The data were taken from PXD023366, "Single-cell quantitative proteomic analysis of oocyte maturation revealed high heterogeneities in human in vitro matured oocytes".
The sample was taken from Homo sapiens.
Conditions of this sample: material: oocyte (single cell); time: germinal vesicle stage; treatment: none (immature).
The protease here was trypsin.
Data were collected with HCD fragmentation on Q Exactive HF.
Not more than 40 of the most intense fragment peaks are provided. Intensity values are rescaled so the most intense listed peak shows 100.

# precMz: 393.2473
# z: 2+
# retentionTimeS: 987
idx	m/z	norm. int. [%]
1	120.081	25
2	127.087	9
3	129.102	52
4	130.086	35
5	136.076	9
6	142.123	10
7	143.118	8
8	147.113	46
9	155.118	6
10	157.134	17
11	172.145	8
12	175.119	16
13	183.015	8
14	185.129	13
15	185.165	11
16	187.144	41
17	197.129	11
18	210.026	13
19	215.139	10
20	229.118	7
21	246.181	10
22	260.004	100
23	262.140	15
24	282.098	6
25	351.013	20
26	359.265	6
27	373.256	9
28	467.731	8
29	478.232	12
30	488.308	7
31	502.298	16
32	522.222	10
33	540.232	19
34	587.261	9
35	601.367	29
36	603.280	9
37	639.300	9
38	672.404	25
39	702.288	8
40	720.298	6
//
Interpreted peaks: 175.119 (y1) | 373.256 (y3) | 502.298 (y4) | 601.367 (y5) | 672.404 (y6) | 185.129 (b2) | 157.134 (a2)
Suggested sequence: IAVEVVR (99%)
Mods: none; Elemental formula: C35H64N10O10; Calculated mass: 784.4807 Da; Mass error: -0.8 ppm; Intensity explained: 18%; Bond coverage: 5 of 6; Protein: Iron-sulfur cluster transfer protein NUBPL (NUBPL, Q8TB37); Location: 306-312; Organism: Homo sapiens; Observed mass: 784.480 Da; Residues the ladder does not order: none